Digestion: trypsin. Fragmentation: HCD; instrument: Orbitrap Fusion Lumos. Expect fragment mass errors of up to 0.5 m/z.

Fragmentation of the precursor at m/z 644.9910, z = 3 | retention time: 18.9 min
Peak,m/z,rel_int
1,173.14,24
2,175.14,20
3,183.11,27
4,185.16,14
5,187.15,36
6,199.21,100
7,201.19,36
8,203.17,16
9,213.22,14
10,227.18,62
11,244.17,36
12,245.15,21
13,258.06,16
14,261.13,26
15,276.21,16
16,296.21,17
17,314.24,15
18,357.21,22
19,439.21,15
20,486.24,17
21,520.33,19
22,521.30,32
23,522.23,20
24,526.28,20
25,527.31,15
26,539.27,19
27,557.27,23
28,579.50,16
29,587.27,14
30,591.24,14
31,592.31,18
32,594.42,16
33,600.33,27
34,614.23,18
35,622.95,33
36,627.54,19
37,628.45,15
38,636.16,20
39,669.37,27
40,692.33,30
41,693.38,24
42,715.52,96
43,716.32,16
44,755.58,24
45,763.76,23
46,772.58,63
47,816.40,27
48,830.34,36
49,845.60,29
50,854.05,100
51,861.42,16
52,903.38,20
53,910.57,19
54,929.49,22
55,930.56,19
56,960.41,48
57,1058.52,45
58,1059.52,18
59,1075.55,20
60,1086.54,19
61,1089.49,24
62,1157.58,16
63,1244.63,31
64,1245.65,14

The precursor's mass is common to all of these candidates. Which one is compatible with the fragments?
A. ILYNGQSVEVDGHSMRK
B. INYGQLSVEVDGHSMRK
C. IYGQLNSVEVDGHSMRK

Best fit: A
Matched b and y ion counts: 14 for A, 11 for B and 11 for C.

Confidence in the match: high
Interpreted peaks:
199.21 a2
227.18 b2
261.13 y4^2
486.24 b4-H2O
521.30 y4
579.50 y10^2
622.95 y11^2
715.52 y13^2 or y6
772.58 y14^2
830.34 y7
854.05 y15^2
910.57 y16^2
929.49 y8
1058.52 y9
1059.52 y9+i
1157.58 y10
1244.63 y11
1245.65 y11+i